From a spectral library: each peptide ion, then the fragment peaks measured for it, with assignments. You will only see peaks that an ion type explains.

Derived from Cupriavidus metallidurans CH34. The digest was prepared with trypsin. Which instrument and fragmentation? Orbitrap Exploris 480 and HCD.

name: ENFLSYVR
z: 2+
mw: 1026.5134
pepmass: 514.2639
ms2:
  - mz: 120.0807
    intensity: 79
    annotation: "Imm-F"
  - mz: 136.0754
    intensity: 5
    annotation: "Imm-Y"
  - mz: 158.0923
    intensity: 3
    annotation: "y1-NH3+"
  - mz: 175.1187
    intensity: 29
    annotation: "y1+"
  - mz: 201.1236
    intensity: 5
    annotation: "internal LS"
  - mz: 216.0970
    intensity: 6
    annotation: "a2+"
  - mz: 223.1075
    intensity: 5
    annotation: "internal SY-CO"
  - mz: 226.0819
    intensity: 28
    annotation: "b2-H2O+"
  - mz: 244.0923
    intensity: 27
    annotation: "b2+"
  - mz: 251.1023
    intensity: 9
    annotation: "internal SY"
  - mz: 257.1606
    intensity: 12
    annotation: "y2-NH3+"
  - mz: 274.1877
    intensity: 9
    annotation: "y2+"
  - mz: 373.1501
    intensity: 9
    annotation: "b3-H2O+"
  - mz: 391.1616
    intensity: 4
    annotation: "b3+"
  - mz: 420.2266
    intensity: 3
    annotation: "y3-NH3+"
  - mz: 437.2501
    intensity: 18
    annotation: "y3+"
  - mz: 507.2574
    intensity: 4
    annotation: "y4-NH3+"
  - mz: 524.2822
    intensity: 100
    annotation: "y4+"
  - mz: 619.3547
    intensity: 3
    annotation: "y5-H2O+"
  - mz: 637.3662
    intensity: 50
    annotation: "y5+"
  - mz: 784.4349
    intensity: 32
    annotation: "y6+"
Confidence in the match: 99%